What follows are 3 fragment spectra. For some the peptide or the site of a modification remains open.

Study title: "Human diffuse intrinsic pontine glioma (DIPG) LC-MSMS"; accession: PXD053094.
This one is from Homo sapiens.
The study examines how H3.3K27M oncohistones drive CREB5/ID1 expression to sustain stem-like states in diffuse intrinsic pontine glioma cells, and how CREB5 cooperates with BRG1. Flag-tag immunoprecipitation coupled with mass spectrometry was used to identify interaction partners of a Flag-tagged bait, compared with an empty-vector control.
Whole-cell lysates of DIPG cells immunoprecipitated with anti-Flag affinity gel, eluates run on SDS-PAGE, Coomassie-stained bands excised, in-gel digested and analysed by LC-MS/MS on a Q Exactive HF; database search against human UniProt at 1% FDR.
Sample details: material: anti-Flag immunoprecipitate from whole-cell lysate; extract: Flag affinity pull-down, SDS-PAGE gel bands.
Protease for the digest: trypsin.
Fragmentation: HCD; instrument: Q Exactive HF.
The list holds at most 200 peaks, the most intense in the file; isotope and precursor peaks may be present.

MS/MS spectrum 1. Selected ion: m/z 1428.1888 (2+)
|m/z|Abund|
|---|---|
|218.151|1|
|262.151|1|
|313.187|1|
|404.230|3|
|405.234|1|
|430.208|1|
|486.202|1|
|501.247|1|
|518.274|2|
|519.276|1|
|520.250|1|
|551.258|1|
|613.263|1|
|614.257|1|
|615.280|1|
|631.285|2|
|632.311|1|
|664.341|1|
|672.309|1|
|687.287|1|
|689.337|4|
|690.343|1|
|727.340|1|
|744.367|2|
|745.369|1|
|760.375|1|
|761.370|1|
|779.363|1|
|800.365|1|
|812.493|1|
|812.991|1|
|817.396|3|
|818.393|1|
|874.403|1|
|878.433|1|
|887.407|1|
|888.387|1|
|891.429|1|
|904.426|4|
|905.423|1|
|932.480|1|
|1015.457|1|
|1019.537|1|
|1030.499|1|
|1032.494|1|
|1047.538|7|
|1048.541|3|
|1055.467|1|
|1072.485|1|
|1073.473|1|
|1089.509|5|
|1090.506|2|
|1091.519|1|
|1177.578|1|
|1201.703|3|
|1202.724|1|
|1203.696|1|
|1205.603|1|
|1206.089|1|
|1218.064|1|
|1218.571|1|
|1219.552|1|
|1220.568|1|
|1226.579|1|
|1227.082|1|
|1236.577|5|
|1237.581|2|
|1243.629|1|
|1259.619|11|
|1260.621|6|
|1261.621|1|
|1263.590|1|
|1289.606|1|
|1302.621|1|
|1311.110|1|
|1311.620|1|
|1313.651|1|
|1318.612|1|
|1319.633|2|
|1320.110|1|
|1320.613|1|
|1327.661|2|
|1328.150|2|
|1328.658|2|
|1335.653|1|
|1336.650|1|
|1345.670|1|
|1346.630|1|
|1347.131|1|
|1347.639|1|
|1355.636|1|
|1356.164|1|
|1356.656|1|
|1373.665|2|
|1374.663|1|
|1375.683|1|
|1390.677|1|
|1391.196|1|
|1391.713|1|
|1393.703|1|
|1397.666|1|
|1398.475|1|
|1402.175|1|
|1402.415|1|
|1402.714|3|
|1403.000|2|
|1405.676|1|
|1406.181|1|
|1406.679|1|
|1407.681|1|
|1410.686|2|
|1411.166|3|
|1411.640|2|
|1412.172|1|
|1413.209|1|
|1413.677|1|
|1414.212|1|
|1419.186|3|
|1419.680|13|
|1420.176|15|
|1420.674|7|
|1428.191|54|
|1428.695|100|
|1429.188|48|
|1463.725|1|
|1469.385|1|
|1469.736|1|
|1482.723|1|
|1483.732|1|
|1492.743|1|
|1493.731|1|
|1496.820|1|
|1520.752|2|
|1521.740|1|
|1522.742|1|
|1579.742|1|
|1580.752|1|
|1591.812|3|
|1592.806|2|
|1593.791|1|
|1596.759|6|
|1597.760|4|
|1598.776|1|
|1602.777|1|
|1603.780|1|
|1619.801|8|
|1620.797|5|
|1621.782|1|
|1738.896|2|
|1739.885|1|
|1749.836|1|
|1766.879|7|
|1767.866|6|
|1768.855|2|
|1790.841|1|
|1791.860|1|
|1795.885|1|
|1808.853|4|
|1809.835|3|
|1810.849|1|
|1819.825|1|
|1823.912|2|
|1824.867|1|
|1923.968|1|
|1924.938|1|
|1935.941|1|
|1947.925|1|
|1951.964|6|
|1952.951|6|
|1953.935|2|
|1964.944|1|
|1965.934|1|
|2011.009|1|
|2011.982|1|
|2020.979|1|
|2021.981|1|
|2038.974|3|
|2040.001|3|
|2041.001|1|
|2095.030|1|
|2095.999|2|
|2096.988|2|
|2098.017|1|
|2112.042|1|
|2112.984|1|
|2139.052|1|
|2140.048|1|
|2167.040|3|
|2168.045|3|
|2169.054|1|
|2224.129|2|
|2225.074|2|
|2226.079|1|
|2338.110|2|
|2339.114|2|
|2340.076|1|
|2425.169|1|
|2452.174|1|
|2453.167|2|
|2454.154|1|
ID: (cam)-SGPFGQIFRPDNFVFGQSGAGNNWAK
How sure: 0.55
Competing matches: other 0.45
Assignments:
y2+: 218.151
y3+: 404.230
y3+ iso1: 405.234
internal-PFGQ: 430.208
y4-NH3+: 501.247
y4+: 518.274
y4+ iso1: 519.276
b6-H2O+: 613.263
b6-NH3+: 614.257
y5-NH3+: 615.280
b6+: 631.285
y5+: 632.311
y6-NH3+: 672.309
y6+: 689.337
y6+ iso1: 690.343
b7-NH3+: 727.340
b7+: 744.367
b7+ iso1: 745.369
y7+: 760.375
y8-NH3+: 800.365
y8+: 817.396
y8+ iso1: 818.393
b8-NH3+: 874.403
y9-NH3+: 887.407
b8+: 891.429
y9+: 904.426
y9+ iso1: 905.423
y10-NH3+: 1015.457
b9-NH3+: 1030.499
y10+: 1032.494
b9+: 1047.538
b9+ iso1: 1048.541
y11-NH3+: 1072.485
y11+: 1089.509
y11+ iso1: 1090.506
y11+ iso2: 1091.519
y22++: 1205.603
b23-NH3++: 1218.064
b23-NH3++ iso1: 1218.571
y12-NH3+: 1219.552
b23++: 1226.579
b23++ iso1: 1227.082
y12+: 1236.577
y12+ iso1: 1237.581
b11+: 1259.619
b11+ iso1: 1260.621
b11+ iso2: 1261.621
b24-NH3++: 1311.110
b24-NH3++ iso1: 1311.620
y13-NH3+: 1318.612
b24++: 1319.633
y24++: 1327.661
y13+: 1335.653
y13+ iso1: 1336.650
a12+: 1345.670
b25-NH3++: 1346.630
b25-NH3++ iso1: 1347.131
b25-NH3++ iso2: 1347.639
b12-H2O+: 1355.636
y25++: 1356.164
b12-NH3+: 1356.656
b12+: 1373.665
b12+ iso1: 1374.663
prec-H2O++: 1419.186
prec-NH3++: 1419.680
prec-NH3++ iso1: 1420.176
prec-NH3++ iso2: 1420.674
prec++: 1428.191
prec++ iso1: 1428.695
prec++ iso2: 1429.188
y14+: 1482.723
y14+ iso1: 1483.732
a13+: 1492.743
b13+: 1520.752
y15-NH3+: 1579.742
y15-NH3+ iso1: 1580.752
a14+: 1591.812
a14+ iso1: 1592.806
y15+: 1596.759
y15+ iso1: 1597.760
y15+ iso2: 1598.776
b14-NH3+: 1602.777
b14-NH3+ iso1: 1603.780
b14+: 1619.801
b14+ iso1: 1620.797
b15-NH3+: 1749.836
b15+: 1766.879
y17-H2O+: 1790.841
y17+: 1808.853
b16+: 1823.912
a17+: 1923.968
y18-NH3+: 1947.925
b17+: 1951.964
y18+: 1964.944
y18+ iso1: 1965.934
b18-H2O+: 2020.979
b18-H2O+ iso1: 2021.981
b18+: 2038.974
b19+: 2095.999
b19+ iso1: 2096.988
y19+: 2112.042
a20+: 2139.052
a20+ iso1: 2140.048
b20+: 2167.040
b20+ iso1: 2168.045
b20+ iso2: 2169.054
y20+: 2225.074
y20+ iso1: 2226.079
b22+: 2338.110
b22+ iso1: 2339.114
b23+: 2452.174
b23+ iso1: 2453.167
b23+ iso2: 2454.154

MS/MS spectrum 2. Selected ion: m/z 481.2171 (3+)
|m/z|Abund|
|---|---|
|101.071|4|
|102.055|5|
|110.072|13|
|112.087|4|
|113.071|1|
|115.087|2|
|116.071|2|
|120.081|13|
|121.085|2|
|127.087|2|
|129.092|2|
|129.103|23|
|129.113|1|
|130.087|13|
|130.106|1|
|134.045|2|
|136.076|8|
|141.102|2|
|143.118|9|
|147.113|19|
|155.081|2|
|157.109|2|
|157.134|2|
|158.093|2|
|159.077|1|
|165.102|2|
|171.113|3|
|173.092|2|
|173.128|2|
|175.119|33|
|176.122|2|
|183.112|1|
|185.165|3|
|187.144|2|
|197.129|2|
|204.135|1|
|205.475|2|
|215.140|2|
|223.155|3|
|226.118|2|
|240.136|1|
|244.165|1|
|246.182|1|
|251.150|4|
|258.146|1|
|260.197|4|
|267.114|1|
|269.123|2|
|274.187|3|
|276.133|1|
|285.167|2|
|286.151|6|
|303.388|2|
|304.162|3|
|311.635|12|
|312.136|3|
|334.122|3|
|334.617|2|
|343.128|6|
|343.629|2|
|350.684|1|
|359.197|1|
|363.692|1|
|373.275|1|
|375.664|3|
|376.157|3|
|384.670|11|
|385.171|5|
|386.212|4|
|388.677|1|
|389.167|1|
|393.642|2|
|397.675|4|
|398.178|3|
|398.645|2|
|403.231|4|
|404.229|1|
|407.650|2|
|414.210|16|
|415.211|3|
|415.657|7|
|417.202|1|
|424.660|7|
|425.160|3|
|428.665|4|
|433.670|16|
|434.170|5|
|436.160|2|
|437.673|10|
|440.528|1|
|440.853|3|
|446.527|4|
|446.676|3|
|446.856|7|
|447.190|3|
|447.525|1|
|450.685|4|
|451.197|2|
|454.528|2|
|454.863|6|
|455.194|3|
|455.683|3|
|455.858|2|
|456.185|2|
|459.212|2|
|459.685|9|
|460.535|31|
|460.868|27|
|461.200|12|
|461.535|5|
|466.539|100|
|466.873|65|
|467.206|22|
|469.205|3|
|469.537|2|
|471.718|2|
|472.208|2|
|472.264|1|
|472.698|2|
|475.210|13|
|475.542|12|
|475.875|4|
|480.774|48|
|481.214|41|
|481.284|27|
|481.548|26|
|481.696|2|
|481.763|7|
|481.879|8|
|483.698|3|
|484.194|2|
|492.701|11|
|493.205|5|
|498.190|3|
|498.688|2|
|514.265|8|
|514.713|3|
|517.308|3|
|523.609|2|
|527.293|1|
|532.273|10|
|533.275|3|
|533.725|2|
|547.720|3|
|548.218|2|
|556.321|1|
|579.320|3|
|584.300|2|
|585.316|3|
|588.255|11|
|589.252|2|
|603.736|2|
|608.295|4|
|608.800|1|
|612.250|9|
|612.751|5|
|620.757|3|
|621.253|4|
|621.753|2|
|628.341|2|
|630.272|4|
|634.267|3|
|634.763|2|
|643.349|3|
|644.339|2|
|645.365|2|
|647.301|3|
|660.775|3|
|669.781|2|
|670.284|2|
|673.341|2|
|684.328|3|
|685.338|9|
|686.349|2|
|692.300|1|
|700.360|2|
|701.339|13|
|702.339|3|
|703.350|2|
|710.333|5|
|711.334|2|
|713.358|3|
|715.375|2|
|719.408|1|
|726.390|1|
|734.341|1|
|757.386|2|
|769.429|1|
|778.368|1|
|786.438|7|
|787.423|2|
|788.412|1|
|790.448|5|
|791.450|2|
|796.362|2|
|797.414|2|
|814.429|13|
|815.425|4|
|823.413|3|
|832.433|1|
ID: RAGELTEDEVER with a potassium ion in place of a proton (+37.956 Da) (unlocalised)
How sure: 0.90
Assignments:
Imm-E: 102.055
Imm-R-NH3: 112.087
a1+: 129.113
y1-H2O+: 157.109
y1-NH3+: 158.093
y1+: 175.119
y1+ iso1: 176.122
b3+: 285.167
y2-H2O+: 286.151
y2+: 304.162
y5-H2O++: 334.122
y5-NH3++: 334.617
y5++: 343.128
y5++ iso1: 343.629
a4+: 386.212
y6-H2O++: 398.645
y3+: 403.231
y6++: 407.650
b4+: 414.210
b4+ iso1: 415.211
b8-H2O++: 446.676
b8++: 455.683
b8++ iso1: 456.185
prec-H2O+++: 475.210
prec-H2O+++ iso1: 475.542
prec-H2O+++ iso2: 475.875
prec+++: 481.214
prec+++ iso1: 481.548
prec+++ iso2: 481.879
y4-H2O+: 514.265
y8++: 514.713
b5+: 527.293
y4+: 532.273
y4+ iso1: 533.275
b6+: 628.341
b11++: 634.267
b11++ iso1: 634.763
b7+: 757.386

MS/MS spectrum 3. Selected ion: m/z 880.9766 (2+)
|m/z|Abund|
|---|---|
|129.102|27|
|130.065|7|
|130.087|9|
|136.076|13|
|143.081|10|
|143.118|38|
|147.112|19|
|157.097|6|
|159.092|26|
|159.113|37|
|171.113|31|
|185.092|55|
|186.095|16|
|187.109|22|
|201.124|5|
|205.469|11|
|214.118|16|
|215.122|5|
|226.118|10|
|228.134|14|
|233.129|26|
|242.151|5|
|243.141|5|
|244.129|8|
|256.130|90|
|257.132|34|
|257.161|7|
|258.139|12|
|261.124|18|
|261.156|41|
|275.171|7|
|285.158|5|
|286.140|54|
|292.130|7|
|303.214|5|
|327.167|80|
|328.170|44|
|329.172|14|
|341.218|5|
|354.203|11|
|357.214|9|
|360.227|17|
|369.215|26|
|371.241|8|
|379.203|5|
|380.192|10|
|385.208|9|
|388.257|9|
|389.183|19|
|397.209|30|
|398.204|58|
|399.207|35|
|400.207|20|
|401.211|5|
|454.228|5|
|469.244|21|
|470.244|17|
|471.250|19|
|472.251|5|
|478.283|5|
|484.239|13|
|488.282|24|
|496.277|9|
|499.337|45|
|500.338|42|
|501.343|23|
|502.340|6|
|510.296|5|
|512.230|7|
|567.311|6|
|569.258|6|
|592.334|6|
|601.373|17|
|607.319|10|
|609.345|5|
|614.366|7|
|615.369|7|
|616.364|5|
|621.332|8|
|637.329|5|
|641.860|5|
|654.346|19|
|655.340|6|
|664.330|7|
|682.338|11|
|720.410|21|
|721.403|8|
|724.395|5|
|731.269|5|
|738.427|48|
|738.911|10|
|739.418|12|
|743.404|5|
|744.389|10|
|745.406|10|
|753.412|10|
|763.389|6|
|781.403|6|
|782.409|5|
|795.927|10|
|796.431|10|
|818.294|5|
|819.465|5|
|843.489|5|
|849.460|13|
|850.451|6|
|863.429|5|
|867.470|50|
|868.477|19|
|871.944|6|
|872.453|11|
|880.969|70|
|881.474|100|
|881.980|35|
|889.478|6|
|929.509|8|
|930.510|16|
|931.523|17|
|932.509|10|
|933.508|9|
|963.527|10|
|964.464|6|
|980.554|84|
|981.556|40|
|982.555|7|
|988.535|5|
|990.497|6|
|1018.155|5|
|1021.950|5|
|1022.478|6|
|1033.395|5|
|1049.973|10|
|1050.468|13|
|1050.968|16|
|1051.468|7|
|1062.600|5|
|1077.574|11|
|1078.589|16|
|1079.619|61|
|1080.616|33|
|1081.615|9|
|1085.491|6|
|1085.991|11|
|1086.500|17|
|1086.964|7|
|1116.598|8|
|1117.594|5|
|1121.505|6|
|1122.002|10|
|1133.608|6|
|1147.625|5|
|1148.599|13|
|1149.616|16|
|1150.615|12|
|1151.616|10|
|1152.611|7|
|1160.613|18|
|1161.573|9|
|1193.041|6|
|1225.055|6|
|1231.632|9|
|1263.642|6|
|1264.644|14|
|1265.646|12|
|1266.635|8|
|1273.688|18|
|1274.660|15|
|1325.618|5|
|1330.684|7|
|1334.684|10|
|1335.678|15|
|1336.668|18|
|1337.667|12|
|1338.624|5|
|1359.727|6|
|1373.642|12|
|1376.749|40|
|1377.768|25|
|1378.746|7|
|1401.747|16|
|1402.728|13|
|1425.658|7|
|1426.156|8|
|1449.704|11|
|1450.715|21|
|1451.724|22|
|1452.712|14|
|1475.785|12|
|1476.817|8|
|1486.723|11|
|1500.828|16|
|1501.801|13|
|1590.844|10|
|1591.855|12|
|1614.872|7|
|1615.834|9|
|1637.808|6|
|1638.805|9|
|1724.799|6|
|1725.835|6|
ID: GLDVD(-h2o)SLVIEHIQVNK
How sure: 0.60
Competing matches: GLDVDS(-h2o)LVIEHIQVNK 0.30
Localization is not certain.
Assignments (first sequence):
y1-H2O+: 129.102
y1-NH3+: 130.087
a2+: 143.118
y1+: 147.112
b2+: 171.113
y2-NH3+: 244.129
y2+: 261.156
b3+: 286.140
internal-IQV: 341.218
a4+: 357.214
y3+: 360.227
internal-IEH: 380.192
b4+: 385.208
internal-VD(-h2o)SL: 397.209
y4-NH3+: 471.250
y4-NH3+ iso1: 472.251
y4+: 488.282
b6+: 569.258
y5+: 601.373
a7+: 654.346
b7-H2O+: 664.330
b7+: 682.338
y6-NH3+: 721.403
y6+: 738.427
a8+: 753.412
b8-H2O+: 763.389
b8+: 781.403
b8+ iso1: 782.409
y14++: 795.927
y14++ iso1: 796.431
y7-H2O+: 849.460
y7-NH3+: 850.451
y7+: 867.470
y7+ iso1: 868.477
y8-NH3+: 963.527
y8+: 980.554
y8+ iso1: 981.556
y8+ iso2: 982.555
y9-NH3+: 1062.600
y9+: 1079.619
y9+ iso1: 1080.616
y9+ iso2: 1081.615
b12+: 1273.688
y12-NH3+: 1359.727
y12+: 1376.749
b13+: 1401.747
y14+: 1590.844
y14+ iso1: 1591.855